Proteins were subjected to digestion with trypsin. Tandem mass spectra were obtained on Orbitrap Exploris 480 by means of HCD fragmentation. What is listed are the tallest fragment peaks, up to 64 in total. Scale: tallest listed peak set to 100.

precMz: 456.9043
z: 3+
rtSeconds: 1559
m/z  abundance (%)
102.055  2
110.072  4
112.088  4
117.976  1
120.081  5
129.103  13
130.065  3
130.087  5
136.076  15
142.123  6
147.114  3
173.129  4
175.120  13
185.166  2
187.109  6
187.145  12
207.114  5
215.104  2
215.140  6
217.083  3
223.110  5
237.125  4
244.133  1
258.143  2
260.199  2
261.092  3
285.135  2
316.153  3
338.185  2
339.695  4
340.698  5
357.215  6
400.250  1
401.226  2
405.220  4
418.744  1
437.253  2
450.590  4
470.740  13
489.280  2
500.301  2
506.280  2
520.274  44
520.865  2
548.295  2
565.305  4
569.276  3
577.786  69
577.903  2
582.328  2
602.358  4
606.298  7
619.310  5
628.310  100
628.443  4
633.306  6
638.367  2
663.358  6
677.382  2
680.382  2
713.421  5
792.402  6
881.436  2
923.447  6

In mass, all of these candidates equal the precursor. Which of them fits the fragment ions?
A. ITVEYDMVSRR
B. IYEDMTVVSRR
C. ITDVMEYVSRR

Selected: C, ITDVMEYVSRR. How many b and y ions does each candidate match? 4 for A, 2 for B and 9 for C.

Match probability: 0.99
Identified fragments:
175.120	y1
680.382	y5
340.698	y5^2
405.220	y6^2
470.740	y7^2
520.274	y8^2
577.786	y9^2
628.310	y10^2
215.140	b2
401.226	y3-NH3
500.301	y4-NH3
663.358	y5-NH3
792.402	y6-NH3
923.447	y7-NH3
569.276	y9-NH3^2
619.310	y10-H2O^2
187.145	a2
187.109	internal-VS
215.104	internal-DV
217.083	internal-TD
261.092	internal-ME
316.153	internal-TDV
102.055	Imm-E
112.088	Imm-R-NH3
136.076	Imm-Y